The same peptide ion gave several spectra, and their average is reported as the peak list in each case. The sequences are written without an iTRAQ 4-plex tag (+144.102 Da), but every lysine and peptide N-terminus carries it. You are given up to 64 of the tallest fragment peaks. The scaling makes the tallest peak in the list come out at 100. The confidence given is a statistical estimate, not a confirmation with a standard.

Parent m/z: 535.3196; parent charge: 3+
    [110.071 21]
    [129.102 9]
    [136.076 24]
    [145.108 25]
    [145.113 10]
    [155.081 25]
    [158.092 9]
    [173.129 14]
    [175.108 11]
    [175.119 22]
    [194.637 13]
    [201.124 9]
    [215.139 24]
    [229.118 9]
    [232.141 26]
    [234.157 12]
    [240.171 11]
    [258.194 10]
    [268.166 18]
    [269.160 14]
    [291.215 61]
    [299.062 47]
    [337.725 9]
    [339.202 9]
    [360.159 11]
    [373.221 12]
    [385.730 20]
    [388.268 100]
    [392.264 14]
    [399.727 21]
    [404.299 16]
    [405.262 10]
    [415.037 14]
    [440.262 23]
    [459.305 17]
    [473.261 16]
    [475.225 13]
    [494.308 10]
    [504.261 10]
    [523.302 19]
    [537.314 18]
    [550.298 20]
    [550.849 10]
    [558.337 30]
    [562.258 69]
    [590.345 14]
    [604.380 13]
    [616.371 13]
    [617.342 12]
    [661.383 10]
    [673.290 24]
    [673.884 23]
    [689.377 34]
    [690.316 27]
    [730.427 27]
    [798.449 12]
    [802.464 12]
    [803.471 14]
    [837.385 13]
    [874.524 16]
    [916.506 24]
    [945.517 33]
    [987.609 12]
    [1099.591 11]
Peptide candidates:
1. IDMLLAENLRK	98%
Order taken from the database: A6-E7, N8-R10
Peaks accounted for: tag ion = 145.108, b1 = 258.194, y1 = 291.215, y4++ = 337.725, b2 = 373.221, y7++ = 494.308, b3 = 504.261, y8++ = 550.849, y9++ = 616.371, b4 = 617.342, y10++ = 673.884, b5 = 730.427, y6 = 874.524, y7 = 987.609

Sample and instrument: The analysed material came from Plasmodium falciparum. Ions fragmented via HCD.